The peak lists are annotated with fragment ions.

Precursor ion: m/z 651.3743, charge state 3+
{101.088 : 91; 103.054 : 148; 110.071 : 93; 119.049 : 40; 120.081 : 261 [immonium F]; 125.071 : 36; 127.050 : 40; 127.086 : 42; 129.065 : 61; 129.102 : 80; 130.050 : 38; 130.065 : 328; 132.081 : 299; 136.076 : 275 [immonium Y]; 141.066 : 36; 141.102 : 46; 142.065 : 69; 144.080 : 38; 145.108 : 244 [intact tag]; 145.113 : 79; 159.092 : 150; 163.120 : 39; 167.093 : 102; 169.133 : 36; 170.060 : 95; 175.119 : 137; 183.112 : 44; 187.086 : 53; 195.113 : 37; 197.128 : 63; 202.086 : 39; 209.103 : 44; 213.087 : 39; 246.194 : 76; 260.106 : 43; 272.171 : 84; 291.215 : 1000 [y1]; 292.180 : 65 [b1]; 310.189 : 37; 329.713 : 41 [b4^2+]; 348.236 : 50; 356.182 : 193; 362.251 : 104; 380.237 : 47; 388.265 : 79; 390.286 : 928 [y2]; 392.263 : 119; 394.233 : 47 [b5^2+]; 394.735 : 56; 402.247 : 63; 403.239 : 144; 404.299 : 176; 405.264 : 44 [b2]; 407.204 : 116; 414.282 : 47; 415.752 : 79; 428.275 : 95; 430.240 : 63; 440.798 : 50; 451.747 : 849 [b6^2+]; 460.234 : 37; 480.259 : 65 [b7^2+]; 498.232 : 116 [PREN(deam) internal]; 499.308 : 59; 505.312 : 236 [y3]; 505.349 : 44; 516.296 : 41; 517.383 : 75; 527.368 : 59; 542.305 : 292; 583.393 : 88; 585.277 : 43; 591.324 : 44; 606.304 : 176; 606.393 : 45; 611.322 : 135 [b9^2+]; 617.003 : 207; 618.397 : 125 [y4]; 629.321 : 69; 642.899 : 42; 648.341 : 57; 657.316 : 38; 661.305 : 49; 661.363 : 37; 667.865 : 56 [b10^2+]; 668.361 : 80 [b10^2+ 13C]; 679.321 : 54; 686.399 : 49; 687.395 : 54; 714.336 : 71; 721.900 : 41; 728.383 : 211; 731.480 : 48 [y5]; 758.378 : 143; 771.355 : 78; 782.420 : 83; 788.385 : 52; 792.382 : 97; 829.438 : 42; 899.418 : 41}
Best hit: (itraq4)-FIPREN(deam)GVYLIDVK(itraq4)
Confidence in the match: firm
Precursor error: -0.6 ppm
Backbone bonds with an ion: 11 of 13
From protein: Filamin-A (FLNA, P21333)
Taxon: Homo sapiens
Order not fixed by the main ion series: P3-R4, V8-Y9

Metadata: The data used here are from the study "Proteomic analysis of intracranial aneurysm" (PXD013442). Derived from Homo sapiens. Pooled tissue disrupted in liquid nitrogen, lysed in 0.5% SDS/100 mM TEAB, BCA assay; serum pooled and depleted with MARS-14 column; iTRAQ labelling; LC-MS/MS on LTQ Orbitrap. The peptides come from proteins digested with trypsin. Setup: LTQ Orbitrap, HCD.